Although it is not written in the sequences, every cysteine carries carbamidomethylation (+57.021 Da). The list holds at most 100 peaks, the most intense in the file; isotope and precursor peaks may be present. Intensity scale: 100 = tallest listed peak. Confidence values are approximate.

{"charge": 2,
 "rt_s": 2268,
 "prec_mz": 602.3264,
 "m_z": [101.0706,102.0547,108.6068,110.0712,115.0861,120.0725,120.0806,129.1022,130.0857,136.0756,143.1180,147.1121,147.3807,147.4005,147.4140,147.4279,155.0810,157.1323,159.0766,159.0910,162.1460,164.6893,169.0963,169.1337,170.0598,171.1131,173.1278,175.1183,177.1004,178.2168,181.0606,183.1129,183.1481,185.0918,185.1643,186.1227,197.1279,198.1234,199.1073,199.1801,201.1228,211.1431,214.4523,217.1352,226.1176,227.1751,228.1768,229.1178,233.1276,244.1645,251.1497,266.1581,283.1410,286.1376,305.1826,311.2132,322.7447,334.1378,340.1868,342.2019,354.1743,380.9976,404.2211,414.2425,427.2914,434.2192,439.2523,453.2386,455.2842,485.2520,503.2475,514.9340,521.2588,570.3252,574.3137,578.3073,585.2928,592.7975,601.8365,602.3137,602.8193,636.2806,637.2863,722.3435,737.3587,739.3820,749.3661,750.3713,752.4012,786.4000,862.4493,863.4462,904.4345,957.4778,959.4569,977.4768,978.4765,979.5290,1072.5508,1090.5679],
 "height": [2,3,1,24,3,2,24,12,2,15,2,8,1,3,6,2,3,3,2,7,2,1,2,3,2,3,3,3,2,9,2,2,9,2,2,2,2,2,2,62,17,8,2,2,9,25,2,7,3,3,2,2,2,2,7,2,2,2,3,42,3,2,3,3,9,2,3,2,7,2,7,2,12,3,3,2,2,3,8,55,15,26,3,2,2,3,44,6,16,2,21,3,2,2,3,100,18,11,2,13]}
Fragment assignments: 147.1121 [y1+ +K], 305.1826 [y3+ +SA], 434.2192 [y4+ +E], 521.2588 [y5+ +S], 636.2806 [y6+ +D], 749.3661 [y7+ +I], 862.4493 [y8+ +I], 977.4768 [y9+ +D], 1090.5679 [y10+ +L], 227.1751 [b2+ +LL], 342.2019 [b3+ +D], 455.2842 [b4+ +I], 129.1022 [y1-H2O+], 130.0857 [y1-NH3+], 201.1228 [y2-NH3+], 503.2475 [y5-H2O+], 959.4569 [y9-H2O+], 1072.5508 [y10-H2O+], 199.1801 [a2+], 427.2914 [a4+], 159.0766 [int. SA], 229.1178 [int. LD], 102.0547 [imm E], 228.1768 [b2+ M+1], 637.2863 [y6+ M+1], 750.3713 [y7+ M+1], 863.4462 [y8+ M+1], 978.4765 [y9+ M+1]
Proposed peptide: LLDIIDSESAK (0.99)
Theoretical neutral mass: 1202.6394 Da; Intensity explained: 57%; Neutral mass: 1202.638 Da; Order not fixed by the main ion series: S9-A10

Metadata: Conditions of this sample: run type: standard; material: synthetic tryptic peptide pool. The instrument in this experiment was Orbitrap Fusion ETD; ions were fragmented by HCD. These are synthetic peptides, not a digest.